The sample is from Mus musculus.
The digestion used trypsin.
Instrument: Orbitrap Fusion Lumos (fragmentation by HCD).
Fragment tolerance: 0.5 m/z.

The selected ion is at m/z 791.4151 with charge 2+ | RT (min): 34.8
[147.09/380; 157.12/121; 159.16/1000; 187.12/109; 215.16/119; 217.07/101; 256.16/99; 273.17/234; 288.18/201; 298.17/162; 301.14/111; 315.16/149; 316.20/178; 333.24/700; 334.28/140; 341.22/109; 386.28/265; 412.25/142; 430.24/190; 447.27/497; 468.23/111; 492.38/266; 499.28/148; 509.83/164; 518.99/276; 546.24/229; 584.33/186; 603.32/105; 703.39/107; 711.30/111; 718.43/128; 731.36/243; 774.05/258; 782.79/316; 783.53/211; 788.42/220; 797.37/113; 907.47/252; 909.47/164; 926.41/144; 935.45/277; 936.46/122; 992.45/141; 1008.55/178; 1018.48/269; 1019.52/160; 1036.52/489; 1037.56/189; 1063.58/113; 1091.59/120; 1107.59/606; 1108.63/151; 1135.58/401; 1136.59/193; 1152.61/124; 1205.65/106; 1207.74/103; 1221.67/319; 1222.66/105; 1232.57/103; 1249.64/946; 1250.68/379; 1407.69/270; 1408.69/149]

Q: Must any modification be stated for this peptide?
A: Nope.

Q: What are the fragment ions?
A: y1 = 147.09, y2 = 333.24, y3 = 447.27, y4 = 546.24, b3 = 386.28, b5 = 584.33, b6 = 731.36, b7 = 788.42, b8 = 935.45, b8(2+) = 468.23, b9 = 1036.52, b9(2+) = 518.99, b10 = 1135.58, b11 = 1249.64, b12(2+) = 718.43, y2-H2O = 315.16, y2-NH3 = 316.20, y3-NH3 = 430.24, b9-H2O = 1018.48, b11-NH3 = 1232.57, a6 = 703.39, a8 = 907.47, a9 = 1008.55, a11 = 1221.67, y12-H2O or a12 = 1407.69, prec-H2O(2+) = 782.79, imm(W) = 159.16, b8 M+1 = 936.46, b9 M+1 = 1037.56, b10 M+1 = 1136.59, b11 M+1 = 1250.68

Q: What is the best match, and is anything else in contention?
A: RTQPTFGFTVNWK
ID confidence: firm
Could also be: n/a

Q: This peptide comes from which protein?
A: Avidin (AVD, P02701, Gallus gallus), residues 83 to 95.

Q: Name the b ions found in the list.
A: b3, b5, b6, b7, b8, b9, b10, b11 and b12.